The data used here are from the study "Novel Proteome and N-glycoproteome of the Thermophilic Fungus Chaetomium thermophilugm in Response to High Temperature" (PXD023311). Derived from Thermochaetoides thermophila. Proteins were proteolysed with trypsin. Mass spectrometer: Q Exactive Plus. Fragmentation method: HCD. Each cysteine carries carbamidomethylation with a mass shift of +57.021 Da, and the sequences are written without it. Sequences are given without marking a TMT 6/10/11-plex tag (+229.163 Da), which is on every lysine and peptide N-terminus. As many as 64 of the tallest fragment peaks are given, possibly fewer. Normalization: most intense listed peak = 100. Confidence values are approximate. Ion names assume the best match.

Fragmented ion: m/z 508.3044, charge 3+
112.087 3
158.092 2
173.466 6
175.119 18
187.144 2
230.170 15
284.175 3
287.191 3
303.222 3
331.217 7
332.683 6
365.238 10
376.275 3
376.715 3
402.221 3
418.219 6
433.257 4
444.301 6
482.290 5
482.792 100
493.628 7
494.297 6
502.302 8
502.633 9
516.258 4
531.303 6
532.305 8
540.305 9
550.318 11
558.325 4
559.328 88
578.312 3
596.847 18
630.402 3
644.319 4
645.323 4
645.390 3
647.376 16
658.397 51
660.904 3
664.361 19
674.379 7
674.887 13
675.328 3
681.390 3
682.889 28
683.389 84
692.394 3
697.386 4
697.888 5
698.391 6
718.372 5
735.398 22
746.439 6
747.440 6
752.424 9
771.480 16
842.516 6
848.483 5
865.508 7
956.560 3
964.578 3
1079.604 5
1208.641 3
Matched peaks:
175.119	y1 +R
331.217	y2 +R
752.424	y6
376.715	y6++
865.508	y7 +L
433.257	y7++
964.578	y8 +V
482.792	y8++
559.328	b3 +DLT
658.397	b4 +V
771.480	b5 +L
596.847	b9++
674.887	b10++ +R
158.092	y1-NH3
735.398	y6-NH3
848.483	y7-NH3
630.402	a4
502.302	precursor-H2O+++
502.633	precursor-NH3+++
112.087	imm R-NH3
230.170	cleaved tag
Plausible peptides: {"DLTVLGHLNRR": "probable"}
Mods: only the fixed ones; Calculated mass: 1521.8942 Da; Precursor mass error: -1.9 ppm; Matched intensity: 54%; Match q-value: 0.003; Organism: Chaetomium thermophilum; Precursor neutral mass: 1521.891 Da; Order taken from the database: D1-T3, G6-N9